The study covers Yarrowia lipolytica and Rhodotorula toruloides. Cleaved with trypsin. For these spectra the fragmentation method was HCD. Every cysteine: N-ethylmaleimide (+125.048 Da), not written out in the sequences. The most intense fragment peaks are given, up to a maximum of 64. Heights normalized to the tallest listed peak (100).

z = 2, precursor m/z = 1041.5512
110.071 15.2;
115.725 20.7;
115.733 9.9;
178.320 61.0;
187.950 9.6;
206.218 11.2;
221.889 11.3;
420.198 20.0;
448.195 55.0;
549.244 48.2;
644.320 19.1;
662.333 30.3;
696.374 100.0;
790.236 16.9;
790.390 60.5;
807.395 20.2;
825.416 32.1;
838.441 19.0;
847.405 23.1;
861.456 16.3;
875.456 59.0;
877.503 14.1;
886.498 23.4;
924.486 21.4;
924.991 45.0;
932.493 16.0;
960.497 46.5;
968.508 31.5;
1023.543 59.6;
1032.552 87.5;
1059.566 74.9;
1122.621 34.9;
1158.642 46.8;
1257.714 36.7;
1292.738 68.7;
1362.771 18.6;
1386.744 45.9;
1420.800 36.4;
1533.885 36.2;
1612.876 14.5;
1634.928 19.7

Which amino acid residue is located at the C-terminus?
K, that is, lysine.

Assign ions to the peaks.
y6 696.374, y7 +E 825.416, y8 +V 924.486, y9 +V 1023.543, y10 +V 1122.621, y12 +GL 1292.738, y13 +Q 1420.800, y14 +L 1533.885, y15 +T 1634.928, y16(2+) +H 886.498, b4 448.195, b5 +T 549.244, b6 +L 662.333, b7 +Q 790.390, b8 +G 847.405, b9 +L 960.497, b10 +V 1059.566, b11 +V 1158.642, b12 +V 1257.714, b13 +E 1386.744, b16(2+) +PEH 875.456, b17(2+) +V 924.991, b18(2+) +S 968.508, y7-18 807.395, y16-18(2+) 877.503, b6-18 644.320, precursor-18(2+) 1032.552, immonium H 110.071

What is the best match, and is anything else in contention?
- (pyro)-QQAHTLQGLVVVEPEHVSK 0.99

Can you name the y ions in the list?
y6, y7, y8, y9, y10, y12, y13, y14, y15 and y16.

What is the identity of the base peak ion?
m/z 696.374 is due to y6, that is, the last 6 residues (PEHVSK), charge 1+.

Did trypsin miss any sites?
Missed cleavages: none.